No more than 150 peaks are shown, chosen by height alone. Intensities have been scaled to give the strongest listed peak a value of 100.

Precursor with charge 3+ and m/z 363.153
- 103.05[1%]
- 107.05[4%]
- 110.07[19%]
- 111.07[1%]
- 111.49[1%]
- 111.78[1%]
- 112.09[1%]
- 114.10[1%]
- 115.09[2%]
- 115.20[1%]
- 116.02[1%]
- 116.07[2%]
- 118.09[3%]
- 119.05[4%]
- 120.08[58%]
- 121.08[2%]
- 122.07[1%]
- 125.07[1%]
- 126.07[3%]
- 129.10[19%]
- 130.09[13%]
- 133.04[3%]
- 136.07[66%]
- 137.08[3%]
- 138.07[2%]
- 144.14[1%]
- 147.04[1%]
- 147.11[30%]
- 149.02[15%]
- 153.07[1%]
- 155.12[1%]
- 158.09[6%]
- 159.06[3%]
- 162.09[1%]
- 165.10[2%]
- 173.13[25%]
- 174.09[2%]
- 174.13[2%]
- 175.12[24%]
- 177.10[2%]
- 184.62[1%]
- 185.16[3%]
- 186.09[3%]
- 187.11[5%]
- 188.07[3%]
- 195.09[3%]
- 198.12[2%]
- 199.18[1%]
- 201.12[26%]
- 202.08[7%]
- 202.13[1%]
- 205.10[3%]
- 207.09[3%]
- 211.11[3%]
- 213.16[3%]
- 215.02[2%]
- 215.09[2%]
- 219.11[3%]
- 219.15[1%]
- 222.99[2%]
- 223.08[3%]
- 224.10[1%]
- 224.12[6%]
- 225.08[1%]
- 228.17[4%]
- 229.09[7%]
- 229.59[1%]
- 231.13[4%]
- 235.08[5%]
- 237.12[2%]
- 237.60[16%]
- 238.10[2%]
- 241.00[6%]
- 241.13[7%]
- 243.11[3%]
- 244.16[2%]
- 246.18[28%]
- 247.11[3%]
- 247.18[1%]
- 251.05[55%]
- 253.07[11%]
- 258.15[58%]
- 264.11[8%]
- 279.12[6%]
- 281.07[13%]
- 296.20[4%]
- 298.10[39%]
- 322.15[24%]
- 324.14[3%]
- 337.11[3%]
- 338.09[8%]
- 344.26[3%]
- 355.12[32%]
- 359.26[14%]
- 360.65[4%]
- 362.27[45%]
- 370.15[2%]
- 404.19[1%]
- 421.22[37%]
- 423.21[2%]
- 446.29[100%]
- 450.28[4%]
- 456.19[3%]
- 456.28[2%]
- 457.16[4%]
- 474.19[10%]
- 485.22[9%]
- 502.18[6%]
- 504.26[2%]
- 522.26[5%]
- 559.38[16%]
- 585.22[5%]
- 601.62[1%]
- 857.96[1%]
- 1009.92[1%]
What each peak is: 110.07 [Imm-H] | 111.07 [Imm-H+i] | 112.09 [Imm-R-NH3] | 120.08 [Imm-F] | 121.08 [Imm-F+i] | 133.04 [a1] | 136.07 [Imm-Y] | 137.08 [Imm-Y+i] | 153.07 [y2-NH3^2] | 158.09 [y1-NH3] | 175.12 [y1] | 211.11 [y3-CH4SO^2] | 243.11 [y3^2] | 258.15 [y2-CH4SO] | 298.10 [b2] | 322.15 [y2] | 337.11 [b3-H2O] | 355.12 [b3] | 421.22 [y3-CH4SO] | 457.16 [b7^2] | 474.19 [a4] | 485.22 [y3] | 502.18 [b4] | 522.26 [y4-CH4SO] | 585.22 [b5-H2O]
ID: C[+57.0215]HGFTYM[+15.9949]R
How sure: high
Formula: C46H66N14O13S2
Theoretical neutral mass: 1086.4375 Da
Share of listed intensity explained: 40%
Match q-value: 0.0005
Source protein: Pyruvate dehydrogenase E1 component subunit alpha (DASC09_014810, A0AAV5QHQ6)
Residues: 122-129
Measured neutral mass: 1086.437 Da
Order taken from the database: C1-H2

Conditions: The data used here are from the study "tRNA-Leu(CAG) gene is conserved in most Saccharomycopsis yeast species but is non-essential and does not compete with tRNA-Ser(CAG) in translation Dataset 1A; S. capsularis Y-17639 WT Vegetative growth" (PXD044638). The sample was obtained from Saccharomycopsis capsularis. Sample details: strain: NRRL Y-17639; genotype: wild type; material: cells; medium: YPD agar; time: vegetative growth, 3 days. The digest was prepared with trypsin. The mass spectrometer was Q Exactive. Fragments with a clear isotope pattern were recalculated as singly charged ions.